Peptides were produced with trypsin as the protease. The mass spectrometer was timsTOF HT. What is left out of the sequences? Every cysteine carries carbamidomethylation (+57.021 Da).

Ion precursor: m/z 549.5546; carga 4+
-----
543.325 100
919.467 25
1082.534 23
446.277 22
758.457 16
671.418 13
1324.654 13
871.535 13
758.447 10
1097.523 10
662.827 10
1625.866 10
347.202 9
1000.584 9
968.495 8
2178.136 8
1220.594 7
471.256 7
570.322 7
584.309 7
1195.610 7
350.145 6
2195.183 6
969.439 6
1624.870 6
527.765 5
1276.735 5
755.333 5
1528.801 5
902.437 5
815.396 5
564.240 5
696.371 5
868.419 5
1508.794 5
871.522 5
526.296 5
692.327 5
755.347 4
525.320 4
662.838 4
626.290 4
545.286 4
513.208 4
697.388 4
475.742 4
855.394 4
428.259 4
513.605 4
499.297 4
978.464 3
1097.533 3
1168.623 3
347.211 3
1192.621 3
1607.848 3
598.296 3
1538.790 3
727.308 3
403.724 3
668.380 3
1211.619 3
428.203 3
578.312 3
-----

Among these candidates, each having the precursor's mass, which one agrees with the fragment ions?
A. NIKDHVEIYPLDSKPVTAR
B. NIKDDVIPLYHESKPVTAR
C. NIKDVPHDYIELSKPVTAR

Answer C: NIKDVPHDYIELSKPVTAR. Ion types: b and y; matched: 6 for A, 6 for B and 18 for C.

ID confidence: 99%
Annotated peaks: {"347.202": "y3+", "350.145": "internal PHD", "428.259": "y4-H2O+", "446.277": "y4+", "471.256": "b4+", "513.208": "internal PHDY", "525.320": "y5-H2O+", "526.296": "y5-NH3+", "543.325": "y5+", "545.286": "precursor-NH3++++", "570.322": "b5+", "626.290": "internal PHDYI", "662.827": "b11++", "671.418": "y6+", "696.371": "y12++", "755.333": "internal PHDYIE", "758.457": "y7+", "871.535": "y8+", "902.437": "b8-NH3+", "919.467": "b8+", "1000.584": "y9+", "1082.534": "b9+", "1195.610": "b10+", "1276.735": "y11+", "1324.654": "b11+", "1528.801": "y13+", "1607.848": "y14-H2O+", "1625.866": "y14+", "2195.183": "precursor+"}